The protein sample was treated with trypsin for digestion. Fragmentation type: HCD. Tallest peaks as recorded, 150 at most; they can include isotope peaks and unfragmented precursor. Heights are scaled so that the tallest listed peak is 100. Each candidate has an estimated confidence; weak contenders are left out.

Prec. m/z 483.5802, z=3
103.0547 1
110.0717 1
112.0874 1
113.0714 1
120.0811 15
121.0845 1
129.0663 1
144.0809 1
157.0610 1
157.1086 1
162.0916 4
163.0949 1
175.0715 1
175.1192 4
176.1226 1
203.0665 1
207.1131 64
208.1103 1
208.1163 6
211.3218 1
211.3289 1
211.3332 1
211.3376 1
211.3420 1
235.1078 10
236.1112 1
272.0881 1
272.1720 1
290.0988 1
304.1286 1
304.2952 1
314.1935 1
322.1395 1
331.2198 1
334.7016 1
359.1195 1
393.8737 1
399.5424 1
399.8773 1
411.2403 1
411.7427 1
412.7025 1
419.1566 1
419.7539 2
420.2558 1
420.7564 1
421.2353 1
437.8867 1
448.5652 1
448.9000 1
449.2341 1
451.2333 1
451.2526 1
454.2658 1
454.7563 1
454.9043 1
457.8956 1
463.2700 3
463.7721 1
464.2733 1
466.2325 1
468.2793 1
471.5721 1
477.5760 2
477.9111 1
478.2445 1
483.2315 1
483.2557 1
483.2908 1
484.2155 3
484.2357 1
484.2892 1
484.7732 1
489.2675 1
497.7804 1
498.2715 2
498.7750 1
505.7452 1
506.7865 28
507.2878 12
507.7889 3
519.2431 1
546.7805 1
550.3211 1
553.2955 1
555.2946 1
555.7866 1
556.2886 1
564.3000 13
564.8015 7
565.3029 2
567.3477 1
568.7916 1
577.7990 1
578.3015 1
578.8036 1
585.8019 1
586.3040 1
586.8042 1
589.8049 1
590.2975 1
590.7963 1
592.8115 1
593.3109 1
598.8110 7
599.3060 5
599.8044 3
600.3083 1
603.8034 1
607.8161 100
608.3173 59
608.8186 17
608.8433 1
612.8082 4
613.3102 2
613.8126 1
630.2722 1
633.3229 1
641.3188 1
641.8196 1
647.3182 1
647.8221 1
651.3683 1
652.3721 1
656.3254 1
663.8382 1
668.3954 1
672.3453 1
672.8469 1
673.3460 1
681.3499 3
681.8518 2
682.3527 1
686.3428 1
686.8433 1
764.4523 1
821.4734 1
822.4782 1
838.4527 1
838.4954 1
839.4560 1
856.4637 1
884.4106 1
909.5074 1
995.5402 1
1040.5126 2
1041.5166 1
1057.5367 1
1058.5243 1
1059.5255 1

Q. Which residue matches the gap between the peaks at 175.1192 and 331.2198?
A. Difference 156.1006, in line with arginine (R) (residue mass 156.1011).

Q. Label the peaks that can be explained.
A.
  175.12 y1
  331.22 y2
  468.28 y3
  567.35 y4
  668.40 y5
  334.70 y5^2
  838.50 y7
  419.75 y7^2
  463.27 y8^2
  506.79 y9^2
  564.30 y10^2
  607.82 y11^2
  681.35 y12^2
  235.11 b2
  322.14 b3
  157.11 y1-H2O
  314.19 y2-NH3
  451.25 y3-NH3
  550.32 y4-NH3
  651.37 y5-NH3
  764.45 y6-NH3
  821.47 y7-NH3
  411.24 y7-NH3^2
  454.27 y8-H2O^2
  454.76 y8-NH3^2
  995.54 y9-NH3
  497.78 y9-H2O^2
  498.27 y9-NH3^2
  555.29 y10-H2O^2
  555.79 y10-NH3^2
  598.81 y11-H2O^2
  672.35 y12-H2O^2
  304.13 b3-H2O
  419.16 b4-H2O
  207.11 a2
  477.58 parent-H2O^3
  157.06 internal-SS-H2O
  175.07 internal-SS
  203.07 internal-SD
  272.09 internal-SDS-H2O
  290.10 internal-SDS
  110.07 Imm-H
  112.09 Imm-R-NH3
  120.08 Imm-F
  121.08 Imm-F isotope
  176.12 y1 isotope
  208.12 a2 isotope
  236.11 b2 isotope
  420.26 y7^2 isotope
  420.76 y7^2 2nd isotope
  463.77 y8^2 isotope
  464.27 y8^2 2nd isotope
  477.91 parent-H2O^3 isotope
  478.24 parent-H2O^3 2nd isotope
  498.78 y9-NH3^2 isotope
  507.29 y9^2 isotope
  507.79 y9^2 2nd isotope
  556.29 y10-NH3^2 isotope
  564.80 y10^2 isotope
  565.30 y10^2 2nd isotope
  608.32 y11^2 isotope
  608.82 y11^2 2nd isotope
  652.37 y5-NH3 isotope
  672.85 y12-H2O^2 isotope
  673.35 y12-H2O^2 2nd isotope
  681.85 y12^2 isotope
  682.35 y12^2 2nd isotope
  822.48 y7-NH3 isotope

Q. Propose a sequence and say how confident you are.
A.
  SFSDSSGLTVHRR | very high

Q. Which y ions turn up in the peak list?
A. y1, y2, y3, y4, y5, y7, y8, y9, y10, y11 and y12.

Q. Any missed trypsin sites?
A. 1 found, after R12.

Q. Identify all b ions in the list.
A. b2 and b3.